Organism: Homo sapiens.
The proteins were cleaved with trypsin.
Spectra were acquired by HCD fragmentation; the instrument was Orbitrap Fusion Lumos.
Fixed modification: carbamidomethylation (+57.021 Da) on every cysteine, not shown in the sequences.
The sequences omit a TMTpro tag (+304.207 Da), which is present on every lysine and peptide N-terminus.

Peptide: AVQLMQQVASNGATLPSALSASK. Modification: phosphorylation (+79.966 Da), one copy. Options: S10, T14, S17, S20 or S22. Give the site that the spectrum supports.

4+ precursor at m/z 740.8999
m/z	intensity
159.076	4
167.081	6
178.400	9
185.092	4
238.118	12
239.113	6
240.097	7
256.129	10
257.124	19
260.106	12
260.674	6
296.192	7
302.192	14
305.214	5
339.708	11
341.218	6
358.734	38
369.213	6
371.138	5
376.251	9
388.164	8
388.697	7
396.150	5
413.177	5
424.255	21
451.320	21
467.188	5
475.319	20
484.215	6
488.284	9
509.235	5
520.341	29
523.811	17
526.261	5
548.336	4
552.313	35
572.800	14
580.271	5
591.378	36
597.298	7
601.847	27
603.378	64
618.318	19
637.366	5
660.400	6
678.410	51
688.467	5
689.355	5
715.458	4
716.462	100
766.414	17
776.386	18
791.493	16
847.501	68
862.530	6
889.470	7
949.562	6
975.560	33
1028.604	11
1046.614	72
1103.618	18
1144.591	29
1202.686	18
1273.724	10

S22, not S20, is consistent with y2 at 618.318 and y3 at 689.355. The assignment to S22 agrees with y4^2 at 388.697, y2 at 618.318 and y4 at 776.386, while the assignment to S17 does not. y2 at 618.318, y4 at 776.386 and y8 at 1144.591 can be explained by S22 but not by T14. The peptide is AVQLMQQVASNGATLPSALSAS[Phospho]K; the site is S22.

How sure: almost certain, 99%
Fragment annotation: 451.320 is y1, 618.318 is y2, 689.355 is y3, 776.386 is y4, 388.697 is y4^2, 889.470 is y5, 1144.591 is y8, 572.800 is y8^2, 376.251 is b1, 475.319 is b2, 603.378 is b3, 716.462 is b4, 847.501 is b5, 975.560 is b6, 1103.618 is b7, 1202.686 is b8, 1273.724 is b9, 520.341 is y2-H3PO4, 260.674 is y2-H3PO4^2, 591.378 is y3-H3PO4, 296.192 is y3-H3PO4^2, 678.410 is y4-H3PO4, 339.708 is y4-H3PO4^2, 791.493 is y5-H3PO4, 862.530 is y6-H3PO4, 949.562 is y7-H3PO4, 1046.614 is y8-H3PO4, 523.811 is y8-H3PO4^2, 688.467 is a4, 159.076 is internal AS, 167.081 is internal PS-H2O, 185.092 is internal PS, 238.118 is internal PSA-H2O, 256.129 is internal PSA, 257.124 is internal QQ, 260.106 is internal MQ, 341.218 is internal VQL, 369.213 is internal LPSA, 388.164 is internal MQQ, 305.214 is cleaved tag